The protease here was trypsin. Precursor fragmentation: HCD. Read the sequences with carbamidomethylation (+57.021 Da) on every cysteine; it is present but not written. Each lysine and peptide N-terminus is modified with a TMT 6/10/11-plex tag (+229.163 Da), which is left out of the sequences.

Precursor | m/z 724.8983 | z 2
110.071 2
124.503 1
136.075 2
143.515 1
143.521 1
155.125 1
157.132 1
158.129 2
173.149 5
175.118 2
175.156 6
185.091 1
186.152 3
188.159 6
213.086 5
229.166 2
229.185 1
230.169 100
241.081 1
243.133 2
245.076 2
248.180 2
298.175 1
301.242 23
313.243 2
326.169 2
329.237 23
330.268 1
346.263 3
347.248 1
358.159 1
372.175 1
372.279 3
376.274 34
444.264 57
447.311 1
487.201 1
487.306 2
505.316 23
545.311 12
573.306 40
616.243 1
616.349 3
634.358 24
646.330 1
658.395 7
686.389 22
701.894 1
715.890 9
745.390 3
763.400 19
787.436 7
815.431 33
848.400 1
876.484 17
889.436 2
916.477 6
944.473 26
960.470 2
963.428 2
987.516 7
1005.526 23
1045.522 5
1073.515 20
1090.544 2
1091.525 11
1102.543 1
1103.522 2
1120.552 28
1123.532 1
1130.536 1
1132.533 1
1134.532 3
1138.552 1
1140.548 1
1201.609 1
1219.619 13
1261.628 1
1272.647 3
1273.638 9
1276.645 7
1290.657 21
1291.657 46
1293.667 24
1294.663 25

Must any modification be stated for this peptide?
No.

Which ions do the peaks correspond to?
376.274: y1, 505.316: y2, 634.358: y3, 763.400: y4, 876.484: y5, 1005.526: y6, 1120.552: y7, 329.237: b1, 444.264: b2, 573.306: b3, 686.389: b4, 815.431: b5, 944.473: b6, 1073.515: b7, 487.306: y2-H2O, 616.349: y3-H2O, 745.390: y4-H2O, 987.516: y6-H2O, 1102.543: y7-H2O, 1103.522: y7-NH3, 301.242: a1, 545.311: a3, 658.395: a4, 787.436: a5, 916.477: a6, 1045.522: a7, 715.890: prec-H2O²⁺, 243.133: internal-EL, 245.076: internal-DE, 358.159: internal-DEL, 372.175: internal-ELE, 487.201: internal-DELE, 230.169: whole tag

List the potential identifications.
VDELEEEK (confidence 99%)

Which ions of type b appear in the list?
b1, b2, b3, b4, b5, b6 and b7.